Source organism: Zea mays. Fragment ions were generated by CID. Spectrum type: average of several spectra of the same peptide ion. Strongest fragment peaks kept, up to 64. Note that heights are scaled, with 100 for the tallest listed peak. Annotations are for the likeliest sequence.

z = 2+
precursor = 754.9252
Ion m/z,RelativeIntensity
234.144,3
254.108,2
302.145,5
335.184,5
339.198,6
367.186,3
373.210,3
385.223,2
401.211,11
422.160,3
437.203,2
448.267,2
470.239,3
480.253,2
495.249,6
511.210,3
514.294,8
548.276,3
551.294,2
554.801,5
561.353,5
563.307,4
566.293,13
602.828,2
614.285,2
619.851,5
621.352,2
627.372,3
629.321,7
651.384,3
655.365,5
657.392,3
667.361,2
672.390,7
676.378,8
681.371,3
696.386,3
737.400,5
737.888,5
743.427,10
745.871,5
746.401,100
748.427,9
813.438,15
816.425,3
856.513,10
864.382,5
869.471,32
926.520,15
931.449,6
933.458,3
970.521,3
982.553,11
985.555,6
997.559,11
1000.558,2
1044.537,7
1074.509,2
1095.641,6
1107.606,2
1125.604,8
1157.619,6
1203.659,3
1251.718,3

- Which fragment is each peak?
  234.144: y2 +SK, 335.184: y3 +T, 448.267: y4 +I, 561.353: y5 +L, 676.378: y6 +D, 813.438: y7 +H, 926.520: y8 +L, 997.559: y9 +A, 1125.604: y10 +Q, 563.307: y10(2+), 619.851: y11(2+) +L, 655.365: y12(2+) +A, 696.386: b7, 1107.606: y10-H2O, 554.801: y10-NH3(2+), 254.108: b3-NH3, 367.186: b4-NH3, 495.249: b5-NH3, 566.293: b6-NH3, 816.425: b8-NH3, 931.449: b9-NH3, 1044.537: b10-NH3, 1157.619: b11-NH3, 746.401: parent-NH3(2+), 437.203: int(ALHD)

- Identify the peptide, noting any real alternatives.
  QAALQALHDLITSK
Assignment confidence: 0.99

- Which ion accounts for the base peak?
  The signal at m/z 746.401 is annotated parent-NH3(2+): the whole peptide after loss of ammonia.